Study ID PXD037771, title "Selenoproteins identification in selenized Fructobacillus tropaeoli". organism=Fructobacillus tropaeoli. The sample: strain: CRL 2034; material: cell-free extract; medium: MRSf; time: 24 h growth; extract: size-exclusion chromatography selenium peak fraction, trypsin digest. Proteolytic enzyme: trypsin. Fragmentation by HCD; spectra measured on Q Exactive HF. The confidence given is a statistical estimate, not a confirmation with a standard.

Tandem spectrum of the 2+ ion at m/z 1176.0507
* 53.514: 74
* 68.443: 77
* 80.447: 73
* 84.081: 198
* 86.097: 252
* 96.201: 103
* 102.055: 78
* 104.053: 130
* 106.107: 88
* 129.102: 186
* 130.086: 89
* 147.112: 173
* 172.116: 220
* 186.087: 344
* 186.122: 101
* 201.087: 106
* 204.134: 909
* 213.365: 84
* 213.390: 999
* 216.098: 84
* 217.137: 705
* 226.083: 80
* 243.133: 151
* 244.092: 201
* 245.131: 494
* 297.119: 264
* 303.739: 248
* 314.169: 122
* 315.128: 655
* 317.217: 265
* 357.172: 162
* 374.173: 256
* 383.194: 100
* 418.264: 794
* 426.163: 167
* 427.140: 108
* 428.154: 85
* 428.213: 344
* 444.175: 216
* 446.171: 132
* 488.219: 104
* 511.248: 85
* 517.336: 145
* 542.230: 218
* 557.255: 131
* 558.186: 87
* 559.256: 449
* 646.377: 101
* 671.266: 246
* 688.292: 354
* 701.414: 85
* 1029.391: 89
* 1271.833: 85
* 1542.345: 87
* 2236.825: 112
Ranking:
1. MIENAEIISADNSDSDEVTLGK	99%
Chemical formula: C96H159N25O41S
Theoretical neutral mass: 2350.0846 Da
Mass error: +1.0 ppm
Bonds covered: 11 of 21
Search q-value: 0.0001
Taxon: Fructobacillus tropaeoli
Measured neutral mass: 2350.087 Da
Residues the ladder does not order: M1-I2, I7-D16
Marked peaks: 84.081 (imm(K-NH3)), 86.097 (imm(L/I)), 102.055 (imm(E)), 104.053 (imm(M)), 129.102 (y1-H2O), 130.086 (y1-NH3), 147.112 (y1), 186.087 (internal-NA), 186.122 (y2-H2O), 201.087 (internal-AE), 204.134 (y2), 216.098 (internal-EN-CO), 217.137 (a2), 226.083 (internal-EN-H2O), 243.133 (internal-IE), 244.092 (internal-EN), 245.131 (b2), 297.119 (internal-ENA-H2O), 314.169 (internal-AEI), 315.128 (internal-ENA), 317.217 (y3), 374.173 (b3), 418.264 (y4), 428.213 (internal-IENA), 488.219 (b4), 517.336 (y5), 542.230 (b5-NH3), 559.256 (b5), 646.377 (y6), 671.266 (b6-NH3), 688.292 (b6)